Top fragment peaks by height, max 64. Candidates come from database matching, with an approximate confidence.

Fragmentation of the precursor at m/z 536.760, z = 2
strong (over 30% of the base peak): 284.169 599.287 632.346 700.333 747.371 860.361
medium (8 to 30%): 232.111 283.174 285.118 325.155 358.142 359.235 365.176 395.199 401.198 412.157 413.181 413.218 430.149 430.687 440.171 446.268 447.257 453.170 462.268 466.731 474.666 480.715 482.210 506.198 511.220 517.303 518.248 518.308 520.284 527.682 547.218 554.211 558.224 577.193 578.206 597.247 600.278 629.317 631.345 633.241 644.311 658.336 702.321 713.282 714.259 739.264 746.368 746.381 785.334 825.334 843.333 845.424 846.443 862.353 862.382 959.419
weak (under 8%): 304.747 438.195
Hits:
1. LVC(+57.02)TWEHK: secure
Modified residues: carbamidomethylation on C3; Formula: C48H73N13O13S; Calculated monoisotopic mass: 1071.5172 Da; Share of listed intensity explained: 28%; Bond coverage: 4 of 7; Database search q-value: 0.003; Order not shown by the fragments: L1-V2, W5-E6, H7-K8
Marked peaks: y2+ at 284.17, y3-H2O+ at 395.20, y6++ at 430.69, y4+ at 599.29, y5+ at 700.33, y6-NH3+ at 843.33, y6+ at 860.36

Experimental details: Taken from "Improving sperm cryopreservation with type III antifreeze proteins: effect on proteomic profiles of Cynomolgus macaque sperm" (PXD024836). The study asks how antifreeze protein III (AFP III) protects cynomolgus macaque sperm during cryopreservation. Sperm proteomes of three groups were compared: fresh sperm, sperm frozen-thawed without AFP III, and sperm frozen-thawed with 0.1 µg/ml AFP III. The sample: organism: Macaca fascicularis; material: sperm. Digest: trypsin. What were the spectra measured on? timsTOF Pro.